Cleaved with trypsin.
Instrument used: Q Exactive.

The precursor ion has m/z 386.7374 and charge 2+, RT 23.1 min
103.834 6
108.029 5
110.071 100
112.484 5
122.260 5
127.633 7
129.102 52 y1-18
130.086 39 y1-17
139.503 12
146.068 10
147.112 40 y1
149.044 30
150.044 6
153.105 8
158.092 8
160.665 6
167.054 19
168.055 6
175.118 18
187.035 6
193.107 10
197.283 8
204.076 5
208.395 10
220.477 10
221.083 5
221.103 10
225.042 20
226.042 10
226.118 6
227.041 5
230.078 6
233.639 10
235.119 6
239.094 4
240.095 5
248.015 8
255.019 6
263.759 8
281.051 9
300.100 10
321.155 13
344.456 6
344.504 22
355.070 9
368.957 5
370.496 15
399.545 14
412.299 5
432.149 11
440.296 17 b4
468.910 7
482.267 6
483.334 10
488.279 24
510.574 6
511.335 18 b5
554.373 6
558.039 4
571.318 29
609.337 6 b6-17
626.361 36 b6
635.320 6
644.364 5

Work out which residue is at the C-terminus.
K (lysine).

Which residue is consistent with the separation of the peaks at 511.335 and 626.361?
Gap: 115.026 | Match: aspartate (D) | Residue mass: 115.027

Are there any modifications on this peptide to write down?
No, there is none to report.

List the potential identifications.
RVALADK - highly likely

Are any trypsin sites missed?
Uncut after R1; total 1.

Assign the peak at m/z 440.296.
m/z 440.296 = b4; the first 4 residues (RVAL), charge 1+.

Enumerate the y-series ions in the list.
y1.